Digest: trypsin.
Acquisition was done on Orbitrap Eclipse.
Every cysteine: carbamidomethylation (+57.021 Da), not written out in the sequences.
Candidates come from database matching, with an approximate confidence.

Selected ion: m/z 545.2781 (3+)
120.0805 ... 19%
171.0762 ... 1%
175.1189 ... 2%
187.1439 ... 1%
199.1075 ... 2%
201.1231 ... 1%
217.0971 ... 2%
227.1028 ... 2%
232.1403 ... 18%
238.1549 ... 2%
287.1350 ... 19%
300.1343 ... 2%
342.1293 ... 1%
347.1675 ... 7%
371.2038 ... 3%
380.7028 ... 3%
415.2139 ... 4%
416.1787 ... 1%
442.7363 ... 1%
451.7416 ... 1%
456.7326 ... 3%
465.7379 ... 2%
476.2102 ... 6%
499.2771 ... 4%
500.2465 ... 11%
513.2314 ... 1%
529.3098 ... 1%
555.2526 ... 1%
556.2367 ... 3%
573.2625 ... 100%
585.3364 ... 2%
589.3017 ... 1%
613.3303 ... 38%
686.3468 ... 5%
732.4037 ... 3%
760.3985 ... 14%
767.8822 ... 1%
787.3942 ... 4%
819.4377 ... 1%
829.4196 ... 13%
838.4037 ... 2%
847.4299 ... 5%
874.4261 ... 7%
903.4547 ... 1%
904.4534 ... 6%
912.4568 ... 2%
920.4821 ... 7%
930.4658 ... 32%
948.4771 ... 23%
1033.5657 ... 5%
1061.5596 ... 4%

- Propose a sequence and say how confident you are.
  RVDELFSTIPEDGR (0.99)

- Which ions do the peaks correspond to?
  120.0805  b(2)-NH3 2+
175.1189  y(1)
199.1075  int PE-CO
227.1028  int PE
232.1403  y(2)
287.1350  y(5) 2+
342.1293  int PED
347.1675  y(3)
371.2038  b(3)
380.7028  b(6) 2+
415.2139  b(7)-H2O 2+
465.7379  b(8)-H2O 2+
476.2102  y(4)
500.2465  b(4)
555.2526  y(5)-H2O
556.2367  y(5)-NH3
573.2625  y(5)
585.3364  a(5)
613.3303  b(5)
686.3468  y(6)
732.4037  a(6)
760.3985  b(6)
787.3942  y(7)
819.4377  a(7)
829.4196  b(7)-H2O
847.4299  b(7)
874.4261  y(8)
920.4821  a(8)
930.4658  b(8)-H2O
948.4771  b(8)
1033.5657  a(9)
1061.5596  b(9)

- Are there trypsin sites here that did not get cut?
  1; cleavage was missed after R1.